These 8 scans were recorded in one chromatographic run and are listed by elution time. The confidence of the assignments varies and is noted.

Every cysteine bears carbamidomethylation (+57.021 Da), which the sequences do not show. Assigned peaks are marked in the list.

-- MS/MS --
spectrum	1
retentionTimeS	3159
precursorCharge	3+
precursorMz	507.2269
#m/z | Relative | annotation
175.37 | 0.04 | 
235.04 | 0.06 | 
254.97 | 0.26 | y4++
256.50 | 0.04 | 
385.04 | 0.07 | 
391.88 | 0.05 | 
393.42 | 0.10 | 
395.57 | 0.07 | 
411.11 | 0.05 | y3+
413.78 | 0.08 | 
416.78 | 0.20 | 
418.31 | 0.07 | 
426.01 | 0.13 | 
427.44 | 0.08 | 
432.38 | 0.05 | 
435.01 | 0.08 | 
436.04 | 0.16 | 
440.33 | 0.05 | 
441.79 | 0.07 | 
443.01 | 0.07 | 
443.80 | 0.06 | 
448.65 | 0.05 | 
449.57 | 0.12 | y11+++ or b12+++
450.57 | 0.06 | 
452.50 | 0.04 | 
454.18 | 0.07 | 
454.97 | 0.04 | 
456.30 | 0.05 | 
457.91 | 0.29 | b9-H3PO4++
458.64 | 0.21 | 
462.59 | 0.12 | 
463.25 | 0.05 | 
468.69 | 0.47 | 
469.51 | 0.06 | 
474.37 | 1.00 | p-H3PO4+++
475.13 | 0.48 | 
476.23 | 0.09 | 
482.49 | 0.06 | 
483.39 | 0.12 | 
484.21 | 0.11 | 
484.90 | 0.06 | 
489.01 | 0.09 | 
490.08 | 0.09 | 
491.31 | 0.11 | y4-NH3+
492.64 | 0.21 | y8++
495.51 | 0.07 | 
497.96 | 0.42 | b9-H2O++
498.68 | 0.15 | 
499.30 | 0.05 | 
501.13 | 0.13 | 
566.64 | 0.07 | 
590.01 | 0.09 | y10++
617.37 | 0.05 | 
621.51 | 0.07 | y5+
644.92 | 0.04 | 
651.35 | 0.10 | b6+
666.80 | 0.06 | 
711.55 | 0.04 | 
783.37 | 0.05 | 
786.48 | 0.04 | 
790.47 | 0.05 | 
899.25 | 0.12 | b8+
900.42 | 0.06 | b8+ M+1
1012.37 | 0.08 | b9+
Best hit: SSS(+79.97)HGDTFLPHVR
P(correct): 0.70
Competing matches: S(+79.97)SSHGDTFLPHVR (prob. 0.10); SS(+79.97)SHGDTFLPHVR (prob. 0.10)

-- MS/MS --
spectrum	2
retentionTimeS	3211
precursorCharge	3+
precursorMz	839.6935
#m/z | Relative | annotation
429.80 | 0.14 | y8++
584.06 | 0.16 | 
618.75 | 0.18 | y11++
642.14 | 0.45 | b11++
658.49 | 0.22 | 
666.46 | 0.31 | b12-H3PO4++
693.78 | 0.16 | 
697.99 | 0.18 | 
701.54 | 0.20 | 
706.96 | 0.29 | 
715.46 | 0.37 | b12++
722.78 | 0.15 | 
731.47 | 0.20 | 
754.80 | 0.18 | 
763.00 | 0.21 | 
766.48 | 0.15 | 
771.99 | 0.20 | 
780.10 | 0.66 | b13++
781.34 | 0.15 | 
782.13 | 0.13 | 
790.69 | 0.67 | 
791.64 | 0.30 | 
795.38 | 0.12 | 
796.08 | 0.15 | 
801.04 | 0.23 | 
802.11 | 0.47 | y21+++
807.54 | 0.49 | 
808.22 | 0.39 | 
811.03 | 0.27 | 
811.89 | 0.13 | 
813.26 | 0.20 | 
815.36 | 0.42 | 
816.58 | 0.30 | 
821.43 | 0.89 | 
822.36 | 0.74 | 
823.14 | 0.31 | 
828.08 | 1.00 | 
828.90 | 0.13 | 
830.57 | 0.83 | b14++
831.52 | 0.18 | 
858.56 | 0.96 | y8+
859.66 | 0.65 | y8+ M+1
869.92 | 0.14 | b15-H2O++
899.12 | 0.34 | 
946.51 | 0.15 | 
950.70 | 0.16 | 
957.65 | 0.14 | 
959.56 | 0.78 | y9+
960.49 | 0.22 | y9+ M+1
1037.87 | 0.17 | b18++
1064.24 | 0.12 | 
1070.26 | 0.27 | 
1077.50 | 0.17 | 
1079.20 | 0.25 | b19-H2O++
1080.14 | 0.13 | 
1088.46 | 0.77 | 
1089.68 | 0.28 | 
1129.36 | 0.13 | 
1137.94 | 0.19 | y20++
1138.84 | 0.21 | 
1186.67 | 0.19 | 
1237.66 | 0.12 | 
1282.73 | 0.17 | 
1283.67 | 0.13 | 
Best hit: NEPRSS(+79.97)DSEEAFETPESTTPVK
P(correct): 0.35
Competing matches: NEPRSSDS(+79.97)EEAFETPESTTPVK (prob. 0.30); NEPRS(+79.97)SDSEEAFETPESTTPVK (prob. 0.25)

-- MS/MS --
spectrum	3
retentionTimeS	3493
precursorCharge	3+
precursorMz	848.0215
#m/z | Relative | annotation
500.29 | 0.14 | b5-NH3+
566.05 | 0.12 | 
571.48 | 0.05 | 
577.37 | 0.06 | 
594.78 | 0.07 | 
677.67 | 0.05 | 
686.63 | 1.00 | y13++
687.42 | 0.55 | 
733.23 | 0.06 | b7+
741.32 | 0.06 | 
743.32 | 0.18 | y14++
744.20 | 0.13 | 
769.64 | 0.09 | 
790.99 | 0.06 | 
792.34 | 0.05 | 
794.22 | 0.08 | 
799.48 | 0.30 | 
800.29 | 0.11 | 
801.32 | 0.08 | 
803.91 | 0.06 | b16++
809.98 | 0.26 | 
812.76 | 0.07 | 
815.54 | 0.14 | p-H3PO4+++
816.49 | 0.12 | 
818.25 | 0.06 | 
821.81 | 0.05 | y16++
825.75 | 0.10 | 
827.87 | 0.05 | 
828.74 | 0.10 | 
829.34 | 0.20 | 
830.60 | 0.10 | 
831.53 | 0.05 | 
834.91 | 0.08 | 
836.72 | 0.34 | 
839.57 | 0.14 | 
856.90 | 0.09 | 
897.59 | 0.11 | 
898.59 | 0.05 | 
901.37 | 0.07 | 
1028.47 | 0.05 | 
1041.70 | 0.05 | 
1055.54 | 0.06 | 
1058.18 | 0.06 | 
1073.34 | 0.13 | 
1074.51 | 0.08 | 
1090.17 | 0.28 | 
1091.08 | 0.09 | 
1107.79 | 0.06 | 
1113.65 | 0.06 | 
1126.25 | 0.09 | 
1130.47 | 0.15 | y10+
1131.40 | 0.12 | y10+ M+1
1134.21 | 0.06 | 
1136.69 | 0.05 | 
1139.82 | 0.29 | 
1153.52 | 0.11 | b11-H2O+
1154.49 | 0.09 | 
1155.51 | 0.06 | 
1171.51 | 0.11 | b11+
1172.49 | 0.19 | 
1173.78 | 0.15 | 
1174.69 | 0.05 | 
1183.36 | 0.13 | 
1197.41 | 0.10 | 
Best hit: TLSQSSES(+79.97)GTLPSGPPGHTM(+15.99)EVSC
P(correct): 0.30
Competing matches: TLSQSS(+79.97)ESGTLPSGPPGHTM(+15.99)EVSC (prob. 0.20); TLS(+79.97)QSSESGTLPSGPPGHTM(+15.99)EVSC (prob. 0.15); TLSQS(+79.97)SESGTLPSGPPGHTM(+15.99)EVSC (prob. 0.15); other (prob. 0.20)

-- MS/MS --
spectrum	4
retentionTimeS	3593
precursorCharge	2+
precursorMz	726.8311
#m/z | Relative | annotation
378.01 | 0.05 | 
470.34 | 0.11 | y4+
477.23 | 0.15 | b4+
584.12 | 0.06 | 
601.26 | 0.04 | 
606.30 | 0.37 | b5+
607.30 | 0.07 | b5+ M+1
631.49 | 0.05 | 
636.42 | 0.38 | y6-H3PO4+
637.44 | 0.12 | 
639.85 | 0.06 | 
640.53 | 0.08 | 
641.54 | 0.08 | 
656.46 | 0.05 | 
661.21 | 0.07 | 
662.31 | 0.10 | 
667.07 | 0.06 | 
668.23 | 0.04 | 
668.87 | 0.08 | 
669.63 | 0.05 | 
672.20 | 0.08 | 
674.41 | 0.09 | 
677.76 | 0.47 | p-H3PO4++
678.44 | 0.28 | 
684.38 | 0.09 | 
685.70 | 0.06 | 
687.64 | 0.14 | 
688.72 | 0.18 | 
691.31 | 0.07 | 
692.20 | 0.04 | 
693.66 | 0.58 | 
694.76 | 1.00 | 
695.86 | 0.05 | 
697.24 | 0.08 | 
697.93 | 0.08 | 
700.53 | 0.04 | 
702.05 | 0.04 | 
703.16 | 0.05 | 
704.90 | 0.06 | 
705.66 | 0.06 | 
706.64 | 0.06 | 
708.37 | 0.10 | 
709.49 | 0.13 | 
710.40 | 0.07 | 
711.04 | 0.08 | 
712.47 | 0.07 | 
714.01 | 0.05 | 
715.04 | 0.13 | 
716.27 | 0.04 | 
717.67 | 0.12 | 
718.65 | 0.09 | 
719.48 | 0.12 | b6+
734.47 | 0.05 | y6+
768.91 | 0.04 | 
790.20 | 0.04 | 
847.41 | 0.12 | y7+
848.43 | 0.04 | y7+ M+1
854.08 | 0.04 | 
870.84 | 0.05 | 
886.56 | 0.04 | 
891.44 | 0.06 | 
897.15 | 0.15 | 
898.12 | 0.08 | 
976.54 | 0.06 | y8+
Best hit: (-17.03)-QHEVEIPS(+79.97)PTPR
P(correct): 0.90
Competing matches: (-17.03)-QHEVEIPSPT(+79.97)PR (prob. 0.10)
Order not fixed by the main ion series: Q1-V4, P7-S8, P9-R12

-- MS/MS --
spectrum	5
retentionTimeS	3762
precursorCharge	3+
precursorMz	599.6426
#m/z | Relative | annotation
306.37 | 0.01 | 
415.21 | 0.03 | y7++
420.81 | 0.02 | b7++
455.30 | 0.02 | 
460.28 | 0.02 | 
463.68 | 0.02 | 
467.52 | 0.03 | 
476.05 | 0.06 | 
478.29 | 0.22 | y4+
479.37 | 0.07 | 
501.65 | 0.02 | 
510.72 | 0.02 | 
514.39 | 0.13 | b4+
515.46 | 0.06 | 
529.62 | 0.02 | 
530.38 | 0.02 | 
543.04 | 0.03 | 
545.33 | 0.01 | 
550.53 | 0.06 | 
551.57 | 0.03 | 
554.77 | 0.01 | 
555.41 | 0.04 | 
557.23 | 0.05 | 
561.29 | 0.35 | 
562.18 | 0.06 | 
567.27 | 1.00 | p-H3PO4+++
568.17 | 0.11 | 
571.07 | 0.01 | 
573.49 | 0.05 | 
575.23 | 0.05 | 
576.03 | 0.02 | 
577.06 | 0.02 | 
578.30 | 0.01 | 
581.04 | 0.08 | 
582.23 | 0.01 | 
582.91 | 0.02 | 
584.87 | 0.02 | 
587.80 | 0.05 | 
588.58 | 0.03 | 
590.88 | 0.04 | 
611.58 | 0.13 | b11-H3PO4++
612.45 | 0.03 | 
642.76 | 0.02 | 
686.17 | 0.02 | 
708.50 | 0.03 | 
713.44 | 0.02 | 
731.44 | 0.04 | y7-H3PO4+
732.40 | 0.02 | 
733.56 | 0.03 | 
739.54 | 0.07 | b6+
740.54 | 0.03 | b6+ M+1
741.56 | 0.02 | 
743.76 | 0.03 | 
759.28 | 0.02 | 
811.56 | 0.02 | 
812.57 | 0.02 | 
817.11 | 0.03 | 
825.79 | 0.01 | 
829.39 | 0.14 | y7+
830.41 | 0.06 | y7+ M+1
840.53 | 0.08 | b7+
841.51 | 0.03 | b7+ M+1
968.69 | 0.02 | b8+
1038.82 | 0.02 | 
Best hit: RLPFPQTKPSS(+79.97)PSFK
P(correct): 0.85
Competing matches: RLPFPQTKPS(+79.97)SPSFK (prob. 0.10)
Order not fixed by the main ion series: R1-F4, P5-Q6, P9-S11, P12-K15

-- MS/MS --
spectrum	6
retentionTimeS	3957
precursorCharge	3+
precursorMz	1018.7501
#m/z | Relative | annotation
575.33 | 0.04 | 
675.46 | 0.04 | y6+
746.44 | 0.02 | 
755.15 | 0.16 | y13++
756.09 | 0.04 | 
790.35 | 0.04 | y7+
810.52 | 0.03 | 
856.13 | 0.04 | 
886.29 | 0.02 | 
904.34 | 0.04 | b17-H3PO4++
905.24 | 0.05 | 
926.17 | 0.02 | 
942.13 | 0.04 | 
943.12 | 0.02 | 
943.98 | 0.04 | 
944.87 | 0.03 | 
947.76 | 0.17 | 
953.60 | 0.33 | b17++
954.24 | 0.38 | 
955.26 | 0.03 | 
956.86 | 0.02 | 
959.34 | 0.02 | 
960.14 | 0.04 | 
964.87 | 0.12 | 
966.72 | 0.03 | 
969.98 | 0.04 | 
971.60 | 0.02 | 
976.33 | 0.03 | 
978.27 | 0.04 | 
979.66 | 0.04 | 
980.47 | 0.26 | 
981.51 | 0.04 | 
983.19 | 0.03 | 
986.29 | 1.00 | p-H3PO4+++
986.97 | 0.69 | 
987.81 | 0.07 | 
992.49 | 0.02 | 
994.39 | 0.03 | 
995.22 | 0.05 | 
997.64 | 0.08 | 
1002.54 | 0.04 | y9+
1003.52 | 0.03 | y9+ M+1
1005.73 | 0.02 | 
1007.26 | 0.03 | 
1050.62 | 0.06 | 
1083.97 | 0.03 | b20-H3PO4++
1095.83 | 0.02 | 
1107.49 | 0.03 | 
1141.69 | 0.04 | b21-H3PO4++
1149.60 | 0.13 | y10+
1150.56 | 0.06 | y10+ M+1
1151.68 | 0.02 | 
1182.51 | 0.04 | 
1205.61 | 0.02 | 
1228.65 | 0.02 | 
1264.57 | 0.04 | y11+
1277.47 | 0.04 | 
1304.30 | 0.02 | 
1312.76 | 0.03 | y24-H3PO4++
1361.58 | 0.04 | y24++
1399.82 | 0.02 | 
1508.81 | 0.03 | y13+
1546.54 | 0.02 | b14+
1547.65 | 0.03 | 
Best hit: M(+15.99)GQAGS(+79.97)TIS(+79.97)NSHAQPFDFPDDSQNAKK
P(correct): 0.25
Competing matches: M(+15.99)GQAGS(+79.97)TISNS(+79.97)HAQPFDFPDDSQNAKK (prob. 0.20); M(+15.99)GQAGS(+79.97)T(+79.97)ISNSHAQPFDFPDDSQNAKK (prob. 0.15); M(+15.99)GQAGSTIS(+79.97)NS(+79.97)HAQPFDFPDDSQNAKK (prob. 0.10); other (prob. 0.30)

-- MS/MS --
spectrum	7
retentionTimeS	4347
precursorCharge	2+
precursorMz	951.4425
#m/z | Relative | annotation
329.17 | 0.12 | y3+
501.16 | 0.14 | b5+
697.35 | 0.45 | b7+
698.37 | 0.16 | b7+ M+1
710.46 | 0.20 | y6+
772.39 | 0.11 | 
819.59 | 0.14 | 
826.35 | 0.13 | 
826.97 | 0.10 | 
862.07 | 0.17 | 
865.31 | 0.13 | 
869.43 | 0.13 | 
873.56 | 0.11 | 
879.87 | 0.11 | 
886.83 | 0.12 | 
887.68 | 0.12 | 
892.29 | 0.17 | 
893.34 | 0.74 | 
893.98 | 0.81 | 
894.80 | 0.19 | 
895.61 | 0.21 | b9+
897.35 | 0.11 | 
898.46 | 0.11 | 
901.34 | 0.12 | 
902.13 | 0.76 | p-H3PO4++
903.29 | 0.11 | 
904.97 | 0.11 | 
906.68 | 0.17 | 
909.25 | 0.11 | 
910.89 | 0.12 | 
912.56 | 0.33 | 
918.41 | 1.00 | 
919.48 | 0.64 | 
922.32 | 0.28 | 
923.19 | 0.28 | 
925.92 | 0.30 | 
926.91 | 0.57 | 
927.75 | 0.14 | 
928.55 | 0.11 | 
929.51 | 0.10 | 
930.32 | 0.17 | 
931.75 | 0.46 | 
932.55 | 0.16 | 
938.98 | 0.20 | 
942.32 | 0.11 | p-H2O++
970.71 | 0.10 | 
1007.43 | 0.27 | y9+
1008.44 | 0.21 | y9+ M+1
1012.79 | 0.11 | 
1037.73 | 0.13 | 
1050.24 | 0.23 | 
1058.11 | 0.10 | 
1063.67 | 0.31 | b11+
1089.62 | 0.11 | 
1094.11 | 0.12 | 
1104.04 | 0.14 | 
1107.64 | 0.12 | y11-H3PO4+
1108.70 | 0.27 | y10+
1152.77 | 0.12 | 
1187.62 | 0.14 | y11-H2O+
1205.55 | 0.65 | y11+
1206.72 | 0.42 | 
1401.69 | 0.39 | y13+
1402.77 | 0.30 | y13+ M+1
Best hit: AGEQDPVPTPAELTS(+79.97)PGR
P(correct): 0.75
Competing matches: AGEQDPVPTPAELT(+79.97)SPGR (prob. 0.15)

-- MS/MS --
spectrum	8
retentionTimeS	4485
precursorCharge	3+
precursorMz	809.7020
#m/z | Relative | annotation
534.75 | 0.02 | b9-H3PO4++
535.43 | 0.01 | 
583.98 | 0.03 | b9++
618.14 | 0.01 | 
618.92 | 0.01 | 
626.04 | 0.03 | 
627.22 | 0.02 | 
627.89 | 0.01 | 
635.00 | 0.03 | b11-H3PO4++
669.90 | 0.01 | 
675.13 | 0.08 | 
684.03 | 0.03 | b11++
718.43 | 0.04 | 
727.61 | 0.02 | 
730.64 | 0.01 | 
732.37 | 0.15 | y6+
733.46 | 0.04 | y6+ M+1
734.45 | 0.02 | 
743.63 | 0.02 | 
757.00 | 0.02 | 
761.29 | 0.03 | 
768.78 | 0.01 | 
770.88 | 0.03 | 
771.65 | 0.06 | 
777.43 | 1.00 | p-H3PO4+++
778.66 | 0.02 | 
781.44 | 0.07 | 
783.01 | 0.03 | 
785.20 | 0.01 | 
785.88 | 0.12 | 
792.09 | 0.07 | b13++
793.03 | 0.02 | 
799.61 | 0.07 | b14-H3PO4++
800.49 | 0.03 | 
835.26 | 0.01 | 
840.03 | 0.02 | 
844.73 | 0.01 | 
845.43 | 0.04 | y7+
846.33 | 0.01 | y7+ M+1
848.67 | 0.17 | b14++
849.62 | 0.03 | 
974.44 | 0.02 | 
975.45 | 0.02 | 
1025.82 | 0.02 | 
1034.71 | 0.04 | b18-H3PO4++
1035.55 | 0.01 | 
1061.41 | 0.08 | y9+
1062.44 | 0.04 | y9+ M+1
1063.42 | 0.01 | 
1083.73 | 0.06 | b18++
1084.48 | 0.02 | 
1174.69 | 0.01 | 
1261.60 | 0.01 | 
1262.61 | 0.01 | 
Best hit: RMS(+79.97)REPTLDSISELPEEDSR
P(correct): 0.60
Competing matches: RMSREPT(+79.97)LDSISELPEEDSR (prob. 0.35)

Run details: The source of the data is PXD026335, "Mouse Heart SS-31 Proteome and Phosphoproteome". Organism(s): Mus musculus. Digest: trypsin. Peptide fragmentation: CID. Low-resolution MS/MS; allow 0.5 m/z on fragment masses.